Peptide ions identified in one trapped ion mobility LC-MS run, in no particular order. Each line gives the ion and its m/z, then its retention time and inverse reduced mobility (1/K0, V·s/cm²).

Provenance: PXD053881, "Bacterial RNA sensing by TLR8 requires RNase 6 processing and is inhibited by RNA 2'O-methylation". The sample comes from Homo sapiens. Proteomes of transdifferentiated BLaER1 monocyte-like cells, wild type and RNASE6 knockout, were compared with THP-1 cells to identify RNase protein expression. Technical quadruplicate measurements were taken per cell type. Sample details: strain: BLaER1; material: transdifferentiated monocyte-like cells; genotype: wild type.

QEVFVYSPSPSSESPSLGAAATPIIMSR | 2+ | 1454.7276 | 81.0 min | 1.392
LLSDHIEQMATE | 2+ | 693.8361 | 52.7 min | 0.956
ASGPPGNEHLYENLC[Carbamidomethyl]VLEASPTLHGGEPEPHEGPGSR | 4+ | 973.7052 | 63.6 min | 1.022
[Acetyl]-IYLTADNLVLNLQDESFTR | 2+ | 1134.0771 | 93.0 min | 1.249
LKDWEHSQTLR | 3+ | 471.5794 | 15.4 min | 0.805
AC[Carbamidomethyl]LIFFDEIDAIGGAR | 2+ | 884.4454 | 88.7 min | 1.105
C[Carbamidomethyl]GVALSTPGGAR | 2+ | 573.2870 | 22.0 min | 0.875
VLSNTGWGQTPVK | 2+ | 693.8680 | 38.5 min | 0.964
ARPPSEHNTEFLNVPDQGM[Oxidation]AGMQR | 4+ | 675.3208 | 38.9 min | 0.867
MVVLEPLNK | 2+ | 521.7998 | 48.1 min | 0.841
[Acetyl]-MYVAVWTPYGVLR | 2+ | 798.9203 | 92.3 min | 1.039
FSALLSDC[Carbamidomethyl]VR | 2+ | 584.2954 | 49.1 min | 0.887
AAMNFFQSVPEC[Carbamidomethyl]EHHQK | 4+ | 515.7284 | 41.8 min | 0.770
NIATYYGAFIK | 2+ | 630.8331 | 68.4 min | 0.940
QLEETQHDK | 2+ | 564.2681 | 10.1 min | 0.886
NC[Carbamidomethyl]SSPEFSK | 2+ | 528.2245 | 9.0 min | 0.855
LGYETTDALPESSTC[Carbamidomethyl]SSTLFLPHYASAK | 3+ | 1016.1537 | 72.5 min | 1.072
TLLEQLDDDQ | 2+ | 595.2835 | 64.2 min | 0.894
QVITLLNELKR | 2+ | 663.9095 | 61.1 min | 0.994
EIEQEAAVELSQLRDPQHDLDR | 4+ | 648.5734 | 67.8 min | 0.894
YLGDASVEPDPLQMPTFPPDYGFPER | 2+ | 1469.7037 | 88.2 min | 1.432
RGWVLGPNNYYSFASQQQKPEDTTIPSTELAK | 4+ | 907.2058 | 70.6 min | 0.932
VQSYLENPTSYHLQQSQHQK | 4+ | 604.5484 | 34.0 min | 0.862
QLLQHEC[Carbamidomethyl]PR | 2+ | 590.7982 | 9.1 min | 0.906
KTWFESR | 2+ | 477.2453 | 16.7 min | 0.829
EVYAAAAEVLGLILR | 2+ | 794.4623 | 95.2 min | 1.143
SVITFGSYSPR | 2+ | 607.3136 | 51.3 min | 0.931
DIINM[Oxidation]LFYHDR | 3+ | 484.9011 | 74.4 min | 0.765
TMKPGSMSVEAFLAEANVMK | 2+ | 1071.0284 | 82.3 min | 1.228
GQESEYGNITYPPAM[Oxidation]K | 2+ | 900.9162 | 37.2 min | 1.091
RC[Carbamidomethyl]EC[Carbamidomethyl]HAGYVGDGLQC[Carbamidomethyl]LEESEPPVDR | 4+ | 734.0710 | 55.3 min | 0.883
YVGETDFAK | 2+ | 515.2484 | 23.1 min | 0.867
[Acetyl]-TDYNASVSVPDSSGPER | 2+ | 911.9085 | 44.0 min | 1.110
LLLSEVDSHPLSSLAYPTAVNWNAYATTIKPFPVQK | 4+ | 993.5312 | 86.9 min | 1.196
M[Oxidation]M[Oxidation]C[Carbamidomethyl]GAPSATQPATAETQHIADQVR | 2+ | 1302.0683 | 73.5 min | 1.488
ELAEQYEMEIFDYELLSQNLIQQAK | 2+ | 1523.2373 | 93.5 min | 1.465
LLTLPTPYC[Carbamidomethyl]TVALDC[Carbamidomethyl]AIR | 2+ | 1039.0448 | 84.5 min | 1.194
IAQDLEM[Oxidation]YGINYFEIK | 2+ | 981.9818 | 81.4 min | 1.169
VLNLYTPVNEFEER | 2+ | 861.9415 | 73.6 min | 1.086
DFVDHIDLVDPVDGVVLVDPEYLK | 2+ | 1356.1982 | 91.2 min | 1.366
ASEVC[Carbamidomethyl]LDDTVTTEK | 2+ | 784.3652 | 33.4 min | 1.036
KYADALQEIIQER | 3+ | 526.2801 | 63.6 min | 0.797